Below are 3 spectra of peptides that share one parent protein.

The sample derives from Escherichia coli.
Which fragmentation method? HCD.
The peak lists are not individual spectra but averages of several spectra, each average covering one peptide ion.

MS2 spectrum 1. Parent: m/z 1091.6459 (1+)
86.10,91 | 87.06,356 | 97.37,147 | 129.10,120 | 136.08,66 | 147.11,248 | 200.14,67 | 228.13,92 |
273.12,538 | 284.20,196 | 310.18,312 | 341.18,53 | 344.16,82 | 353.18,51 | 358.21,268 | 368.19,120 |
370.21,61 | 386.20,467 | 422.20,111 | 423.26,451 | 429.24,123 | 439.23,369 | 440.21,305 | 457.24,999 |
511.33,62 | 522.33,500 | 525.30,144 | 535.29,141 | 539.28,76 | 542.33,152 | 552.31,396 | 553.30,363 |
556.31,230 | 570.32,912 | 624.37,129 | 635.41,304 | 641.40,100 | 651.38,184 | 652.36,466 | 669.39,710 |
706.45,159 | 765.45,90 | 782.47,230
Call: SANIALVLYK (prob. 99%)
Marked peaks: y1 (147.11), y2 (310.18), y3 (423.26), y4 (522.33), y5 (635.41), y6 (706.45), b3 (273.12), b4 (386.20), b5 (457.24), b6 (570.32), b7 (669.39), b8 (782.47), y1-H2O (129.10), b5-H2O (439.23), b5-NH3 (440.21), b6-H2O (552.31), b6-NH3 (553.30), b7-H2O (651.38), b7-NH3 (652.36), b8-NH3 (765.45), a4 (358.21), a5 (429.24), a6 (542.33), a7 (641.40), int. NI-CO (200.14), int. NI (228.13), int. ALV (284.20), int. ANIA (370.21), immonium L/I (86.10), immonium N (87.06), immonium Y (136.08)

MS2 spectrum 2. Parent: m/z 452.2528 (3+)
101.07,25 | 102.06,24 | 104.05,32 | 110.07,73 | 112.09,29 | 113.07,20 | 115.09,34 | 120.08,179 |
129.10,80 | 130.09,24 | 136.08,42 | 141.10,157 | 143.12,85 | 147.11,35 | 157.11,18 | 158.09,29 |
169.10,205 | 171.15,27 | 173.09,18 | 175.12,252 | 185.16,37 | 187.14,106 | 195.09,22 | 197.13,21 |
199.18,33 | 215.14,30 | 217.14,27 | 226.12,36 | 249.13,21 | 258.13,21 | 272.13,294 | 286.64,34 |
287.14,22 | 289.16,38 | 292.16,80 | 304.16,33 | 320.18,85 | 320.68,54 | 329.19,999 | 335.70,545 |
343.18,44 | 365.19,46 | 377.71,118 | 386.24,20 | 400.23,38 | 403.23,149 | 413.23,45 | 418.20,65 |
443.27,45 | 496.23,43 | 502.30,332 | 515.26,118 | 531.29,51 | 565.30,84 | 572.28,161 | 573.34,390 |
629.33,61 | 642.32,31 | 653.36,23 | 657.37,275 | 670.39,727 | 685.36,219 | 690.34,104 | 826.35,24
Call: RN(deam)KDGIPAVVER (prob. 99%)
Marked peaks: y1 (175.12), y2 (304.16), y3 (403.23), y4 (502.30), y5 (573.34), y6 (670.39), y6++ (335.70), b2 (272.13), b3 (400.23), b4 (515.26), b4++ (258.13), b5 (572.28), b5++ (286.64), b6 (685.36), b6++ (343.18), y1-H2O (157.11), y1-NH3 (158.09), y2-NH3 (287.14), y6-NH3 (653.36), b4-H2O++ (249.13), a6 (657.37), int. PA-CO (141.10), int. PA (169.10), immonium E (102.06), immonium R-NH3 (112.09)

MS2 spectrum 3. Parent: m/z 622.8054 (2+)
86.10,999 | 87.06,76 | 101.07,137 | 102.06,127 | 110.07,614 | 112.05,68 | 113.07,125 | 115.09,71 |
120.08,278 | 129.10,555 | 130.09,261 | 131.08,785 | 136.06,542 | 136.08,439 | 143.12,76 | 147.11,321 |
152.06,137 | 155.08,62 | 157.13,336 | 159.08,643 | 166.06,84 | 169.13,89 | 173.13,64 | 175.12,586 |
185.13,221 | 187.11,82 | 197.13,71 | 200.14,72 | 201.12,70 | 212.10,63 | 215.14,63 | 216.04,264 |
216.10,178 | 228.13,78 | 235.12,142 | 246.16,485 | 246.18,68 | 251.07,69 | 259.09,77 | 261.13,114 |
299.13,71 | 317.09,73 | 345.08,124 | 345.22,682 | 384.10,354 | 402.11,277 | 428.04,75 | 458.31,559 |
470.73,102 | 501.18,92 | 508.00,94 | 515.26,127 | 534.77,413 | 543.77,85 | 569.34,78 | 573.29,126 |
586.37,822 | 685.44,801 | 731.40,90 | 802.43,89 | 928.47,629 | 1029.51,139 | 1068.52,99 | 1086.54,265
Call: SAGTY(ph)VQIVAR (prob. 99%)
Marked peaks: y1 (175.12), y2 (246.16), y3 (345.22), y4 (458.31), y5 (586.37), y6 (685.44), y7 (928.47), y8 (1029.51), y8++ (515.26), y9 (1086.54), y9++ (543.77), b2 (159.08), b3 (216.10), y5-NH3 (569.34), y9-H2O (1068.52), y9-H2O++ (534.77), b4-H2O (299.13), a2 (131.08), int. VQ-CO (200.14), int. VQ (228.13), int. TY(ph)-CO (317.09), int. TY(ph) (345.08), int. GTY(ph)-H2O (384.10), int. GTY(ph) (402.11), int. GTY(ph)V (501.18), immonium L/I (86.10), immonium Q (101.07), immonium Y (136.08), immonium Y(ph) (216.04)

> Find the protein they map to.
Large ribosomal subunit protein uL2 (rplB, P60422).

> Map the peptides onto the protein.
RNKDGIPAVVER (69-80), SANIALVLYK (88-97), SAGTYVQIVAR (157-167).

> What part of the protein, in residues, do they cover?
Covered: 33 of 273 residues = 12%.